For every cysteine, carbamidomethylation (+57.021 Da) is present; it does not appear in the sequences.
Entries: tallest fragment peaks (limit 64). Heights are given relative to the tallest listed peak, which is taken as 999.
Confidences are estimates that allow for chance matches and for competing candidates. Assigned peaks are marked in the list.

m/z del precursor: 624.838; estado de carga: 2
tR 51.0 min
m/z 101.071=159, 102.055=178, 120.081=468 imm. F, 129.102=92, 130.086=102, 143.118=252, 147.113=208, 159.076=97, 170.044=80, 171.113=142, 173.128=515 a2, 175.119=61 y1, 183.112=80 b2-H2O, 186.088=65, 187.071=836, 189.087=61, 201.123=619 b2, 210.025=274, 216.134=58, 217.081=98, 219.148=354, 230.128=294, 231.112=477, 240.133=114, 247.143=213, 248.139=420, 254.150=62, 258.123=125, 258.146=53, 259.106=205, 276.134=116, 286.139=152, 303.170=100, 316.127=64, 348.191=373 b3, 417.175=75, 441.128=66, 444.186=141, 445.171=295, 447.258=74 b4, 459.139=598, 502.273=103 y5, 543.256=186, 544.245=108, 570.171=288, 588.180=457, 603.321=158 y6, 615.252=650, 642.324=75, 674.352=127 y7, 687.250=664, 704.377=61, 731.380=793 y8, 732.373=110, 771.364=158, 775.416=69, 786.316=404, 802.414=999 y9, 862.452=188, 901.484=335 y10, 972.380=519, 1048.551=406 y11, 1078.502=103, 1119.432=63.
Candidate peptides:
- TVFVAGATGNVGR [99%]
Modifications: none | Elemental formula: C54H89N17O17 | Theoretical neutral mass: 1247.6622 Da | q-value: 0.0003 | Stretches of unproven order: T1-V2, G9-G12

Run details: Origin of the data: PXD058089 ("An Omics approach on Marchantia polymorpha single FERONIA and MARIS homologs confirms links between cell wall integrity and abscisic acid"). The sample is from Marchantia polymorpha. The study compares Marchantia polymorpha knock-down mutants of the FERONIA homolog (Mpfer-1) and the MARIS homolog (Mpmri-1) with wild-type Tak-1 and Tak-2 by transcriptomics and proteomics. It asks how these cell wall integrity components regulate defense and abscisic acid responses. Sample details: run type: fraction series; material: thallus with rhizoids; pooled conditions: Tak-1, Tak-2, Mpfer-1, Mpmri-1; extract: strong cation exchange fractionation; fraction: SCX fraction 5. The digesting enzyme was trypsin. Which instrument and fragmentation? Q Exactive Plus and HCD.